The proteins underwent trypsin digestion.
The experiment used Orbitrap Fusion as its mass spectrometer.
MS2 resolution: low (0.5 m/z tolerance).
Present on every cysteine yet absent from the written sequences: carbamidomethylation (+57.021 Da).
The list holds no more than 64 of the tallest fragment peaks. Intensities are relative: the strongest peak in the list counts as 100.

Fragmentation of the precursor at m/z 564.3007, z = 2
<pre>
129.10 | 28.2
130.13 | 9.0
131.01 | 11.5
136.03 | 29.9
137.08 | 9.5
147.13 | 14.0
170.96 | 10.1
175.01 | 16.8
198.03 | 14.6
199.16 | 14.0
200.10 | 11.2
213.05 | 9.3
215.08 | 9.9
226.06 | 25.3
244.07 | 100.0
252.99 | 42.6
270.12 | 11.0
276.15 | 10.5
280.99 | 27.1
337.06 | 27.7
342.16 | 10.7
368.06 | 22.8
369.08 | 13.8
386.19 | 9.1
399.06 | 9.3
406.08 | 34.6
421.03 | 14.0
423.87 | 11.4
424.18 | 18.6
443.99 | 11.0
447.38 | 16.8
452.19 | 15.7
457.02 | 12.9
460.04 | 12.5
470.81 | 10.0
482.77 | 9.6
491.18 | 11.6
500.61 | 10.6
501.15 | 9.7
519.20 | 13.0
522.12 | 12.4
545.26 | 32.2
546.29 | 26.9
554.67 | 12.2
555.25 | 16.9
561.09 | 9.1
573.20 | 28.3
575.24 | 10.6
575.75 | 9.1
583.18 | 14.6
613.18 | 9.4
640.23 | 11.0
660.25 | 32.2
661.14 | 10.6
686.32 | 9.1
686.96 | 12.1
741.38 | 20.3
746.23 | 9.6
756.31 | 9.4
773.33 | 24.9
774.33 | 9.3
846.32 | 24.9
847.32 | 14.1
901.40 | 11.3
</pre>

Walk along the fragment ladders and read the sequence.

Neutral mass 1126.587 Da (precursor m/z 564.3007, 2+).

y ions in order from the C-terminus, measured from water plus a proton (19.018):
y1 147.13: +128.11 = K/Q
y2 244.07: +96.94 = P
y4 460.04: +215.97 = maybe D + T, or E + S; order not shown
y5 573.20: +113.16 = L/I
y6 686.32: +113.12 = L/I
y7 773.33: +87.01 = S
y8 901.40: +128.07 = K/Q
Taking the last y ion from MH+ leaves 226.19 = maybe E + P, or L/I + L/I; order not shown

The steps fix <226.19>(K/Q)SLL<215.97>P(K/Q), where a mass stands for residues that they leave open. Each L may be isoleucine.

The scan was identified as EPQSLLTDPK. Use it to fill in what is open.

EP accounts for the 226.19 gap (calc. 226.095).
TD accounts for the 215.97 gap (calc. 216.075).
The peptide's calculated mass is 1126.587 Da.

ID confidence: 0.99
Explained peaks:
m/z 244.07: y(2)
m/z 573.20: y(5)
m/z 129.10: y(1)-H2O
m/z 337.06: b(3)-H2O
m/z 226.06: y(2)-H2O
m/z 773.33: y(7)
m/z 424.18: b(4)-H2O
m/z 147.13: y(1)
m/z 460.04: y(4)
m/z 901.40: y(8)
m/z 774.33: y(7) iso1
m/z 686.32: y(6)